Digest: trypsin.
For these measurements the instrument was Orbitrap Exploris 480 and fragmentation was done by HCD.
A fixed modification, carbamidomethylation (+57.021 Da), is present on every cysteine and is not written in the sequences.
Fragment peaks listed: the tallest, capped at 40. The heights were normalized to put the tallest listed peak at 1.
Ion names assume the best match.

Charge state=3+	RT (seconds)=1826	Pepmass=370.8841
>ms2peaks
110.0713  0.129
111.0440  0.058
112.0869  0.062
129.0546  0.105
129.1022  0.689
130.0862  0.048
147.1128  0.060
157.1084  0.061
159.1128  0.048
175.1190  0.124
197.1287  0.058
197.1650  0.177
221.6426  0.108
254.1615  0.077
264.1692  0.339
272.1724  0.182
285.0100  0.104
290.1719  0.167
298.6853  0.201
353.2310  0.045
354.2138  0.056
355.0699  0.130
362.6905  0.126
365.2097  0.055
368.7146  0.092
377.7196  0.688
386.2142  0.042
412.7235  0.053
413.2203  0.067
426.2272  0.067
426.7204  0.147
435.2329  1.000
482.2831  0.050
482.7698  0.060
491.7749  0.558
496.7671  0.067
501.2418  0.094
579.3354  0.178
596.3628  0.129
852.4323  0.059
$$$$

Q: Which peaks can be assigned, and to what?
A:
175.12: y1 +R
272.17: y2 +P
596.36: y5 +PAR
298.69: y5²⁺
377.72: y7²⁺ +GT
435.23: y8²⁺ +N[Deamidated]
491.77: y9²⁺ +I
157.11: y1-H2O
254.16: y2-H2O
482.28: y4-NH3
579.34: y5-NH3
290.17: y5-NH3²⁺
368.71: y7-H2O²⁺
852.43: y8-NH3
426.23: y8-H2O²⁺
426.72: y8-NH3²⁺
482.77: y9-H2O²⁺
365.21: p-NH3³⁺
112.09: R-NH3 immonium

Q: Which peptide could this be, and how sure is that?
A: KIN[Deamidated]GTPARPR
Probability correct: 99%

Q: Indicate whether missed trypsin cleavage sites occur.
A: 1 altogether: after K1.

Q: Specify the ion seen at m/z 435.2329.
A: m/z 435.2329 is labelled y8²⁺, which refers to the last 8 residues (NGTPARPR), charge 2+.

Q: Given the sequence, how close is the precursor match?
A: theoretical_mz=370.8841; error=-0.1 ppm.